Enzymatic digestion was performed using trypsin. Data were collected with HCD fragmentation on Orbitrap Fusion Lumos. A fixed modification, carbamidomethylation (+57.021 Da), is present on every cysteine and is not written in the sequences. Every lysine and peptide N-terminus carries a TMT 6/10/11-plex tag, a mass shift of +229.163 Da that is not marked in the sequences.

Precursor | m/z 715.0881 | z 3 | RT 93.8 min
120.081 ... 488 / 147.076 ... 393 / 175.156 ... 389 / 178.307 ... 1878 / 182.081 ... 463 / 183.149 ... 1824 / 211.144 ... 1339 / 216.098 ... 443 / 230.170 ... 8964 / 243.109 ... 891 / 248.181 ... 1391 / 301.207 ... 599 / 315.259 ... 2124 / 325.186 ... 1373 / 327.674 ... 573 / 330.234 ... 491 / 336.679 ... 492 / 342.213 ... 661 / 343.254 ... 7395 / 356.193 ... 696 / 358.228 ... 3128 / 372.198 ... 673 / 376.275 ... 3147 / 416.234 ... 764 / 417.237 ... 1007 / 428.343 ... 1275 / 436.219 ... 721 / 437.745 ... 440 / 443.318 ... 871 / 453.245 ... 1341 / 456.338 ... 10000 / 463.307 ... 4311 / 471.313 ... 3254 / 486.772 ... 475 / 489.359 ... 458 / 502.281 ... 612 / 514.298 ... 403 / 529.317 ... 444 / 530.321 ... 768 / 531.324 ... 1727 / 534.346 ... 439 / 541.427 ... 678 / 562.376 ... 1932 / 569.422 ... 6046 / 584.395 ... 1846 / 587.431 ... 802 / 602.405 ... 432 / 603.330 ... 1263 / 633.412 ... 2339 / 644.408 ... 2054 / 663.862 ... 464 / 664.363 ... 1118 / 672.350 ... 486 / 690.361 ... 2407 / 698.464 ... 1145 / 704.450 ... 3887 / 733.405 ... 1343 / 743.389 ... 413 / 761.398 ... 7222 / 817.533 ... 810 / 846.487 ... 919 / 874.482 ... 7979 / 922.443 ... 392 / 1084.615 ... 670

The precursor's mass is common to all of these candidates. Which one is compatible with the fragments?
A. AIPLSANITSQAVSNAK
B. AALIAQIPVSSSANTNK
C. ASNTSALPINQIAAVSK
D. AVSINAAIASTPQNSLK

C, i.e. ASNTSALPINQIAAVSK. b and y ions matched to peaks: 2 for A, 2 for B, 14 for C and 3 for D.

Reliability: 99%
Labelled peaks:
mz,ion
230.170,intact tag
301.207,b(1)
325.186,int PIN
356.193,int INQ
376.275,y(1)
453.245,int PINQ
463.307,y(2)
502.281,b(3)
530.321,y(8)++
562.376,y(3)
603.330,b(4)
633.412,y(4)
672.350,b(5)-H2O
690.361,b(5)
704.450,y(5)
733.405,a(6)
743.389,b(6)-H2O
761.398,b(6)
817.533,y(6)
846.487,a(7)
874.482,b(7)
1084.615,b(9)